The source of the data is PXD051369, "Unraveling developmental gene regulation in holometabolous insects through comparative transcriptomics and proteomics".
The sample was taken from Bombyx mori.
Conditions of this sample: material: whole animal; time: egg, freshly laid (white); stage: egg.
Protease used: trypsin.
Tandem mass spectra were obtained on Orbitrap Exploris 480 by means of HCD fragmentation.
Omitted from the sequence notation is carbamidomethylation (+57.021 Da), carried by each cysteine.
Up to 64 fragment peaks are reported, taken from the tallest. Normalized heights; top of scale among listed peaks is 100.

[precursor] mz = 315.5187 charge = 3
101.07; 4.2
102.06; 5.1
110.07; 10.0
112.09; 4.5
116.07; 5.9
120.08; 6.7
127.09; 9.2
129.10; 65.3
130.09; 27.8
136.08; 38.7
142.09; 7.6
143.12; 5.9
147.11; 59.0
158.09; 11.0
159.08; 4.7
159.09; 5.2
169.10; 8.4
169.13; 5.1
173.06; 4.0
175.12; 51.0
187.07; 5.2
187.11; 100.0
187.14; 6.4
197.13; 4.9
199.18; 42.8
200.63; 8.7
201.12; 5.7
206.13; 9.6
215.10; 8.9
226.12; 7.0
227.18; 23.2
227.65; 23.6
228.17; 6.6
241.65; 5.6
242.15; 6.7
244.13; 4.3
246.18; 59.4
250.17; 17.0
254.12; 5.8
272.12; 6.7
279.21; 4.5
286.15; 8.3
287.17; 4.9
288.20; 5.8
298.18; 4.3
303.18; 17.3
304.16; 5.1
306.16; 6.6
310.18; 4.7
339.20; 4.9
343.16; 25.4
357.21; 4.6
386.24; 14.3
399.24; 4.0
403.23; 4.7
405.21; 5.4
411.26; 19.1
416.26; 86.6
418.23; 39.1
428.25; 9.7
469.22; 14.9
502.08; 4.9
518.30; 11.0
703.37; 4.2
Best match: LKDAVGDVK [very strong, 99%]
Modified residues: none; Molecular formula: C41H73N11O14; Mass error: +0.4 ppm; Share of listed intensity explained: 31%; Backbone bonds with an ion: 6 of 8; Precursor neutral mass: 943.534 Da
What each peak is: y(1)-18 at 129.10 | y(2) at 246.18 | y(1) at 147.11 | y(4) at 418.23 | y(1)-17 at 130.09 | int. DAVG at 343.16 | b(4) at 428.25 | int. VGD at 272.12 | y(2)-18 at 228.17 | b(3)-18 at 339.20 | b(3) at 357.21 | y(7) at 703.37